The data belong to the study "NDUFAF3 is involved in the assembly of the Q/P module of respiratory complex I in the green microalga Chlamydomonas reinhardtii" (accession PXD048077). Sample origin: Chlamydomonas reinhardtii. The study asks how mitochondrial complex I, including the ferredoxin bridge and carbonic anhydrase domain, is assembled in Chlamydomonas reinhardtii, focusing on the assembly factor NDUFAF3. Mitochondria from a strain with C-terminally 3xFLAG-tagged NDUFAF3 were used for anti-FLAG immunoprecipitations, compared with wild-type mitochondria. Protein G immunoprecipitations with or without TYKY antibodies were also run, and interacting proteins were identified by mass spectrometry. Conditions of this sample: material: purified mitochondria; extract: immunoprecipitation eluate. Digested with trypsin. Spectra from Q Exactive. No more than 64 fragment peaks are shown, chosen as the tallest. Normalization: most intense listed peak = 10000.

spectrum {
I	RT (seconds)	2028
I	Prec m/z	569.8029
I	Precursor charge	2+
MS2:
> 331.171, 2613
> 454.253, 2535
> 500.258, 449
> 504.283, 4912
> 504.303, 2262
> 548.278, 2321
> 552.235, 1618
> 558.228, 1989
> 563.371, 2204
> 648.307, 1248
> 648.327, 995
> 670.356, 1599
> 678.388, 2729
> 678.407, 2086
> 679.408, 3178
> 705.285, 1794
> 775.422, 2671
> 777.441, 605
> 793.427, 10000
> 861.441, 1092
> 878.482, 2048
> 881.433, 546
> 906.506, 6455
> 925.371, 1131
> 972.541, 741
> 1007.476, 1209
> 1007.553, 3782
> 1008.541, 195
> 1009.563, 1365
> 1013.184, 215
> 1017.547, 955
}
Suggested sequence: MTLDDFRIK, 99%
Formula: C50H83N13O15S | Calculated mass: 1137.5852 Da | Mass error: +5.3 ppm | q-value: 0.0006 | Organism: Homo sapiens
Interpreted peaks:
504.283 y8++
558.228 b5-H2O
563.371 y4
678.388 y5
705.285 b6-H2O
775.422 y6-H2O
793.427 y6
906.506 y7
1007.553 y8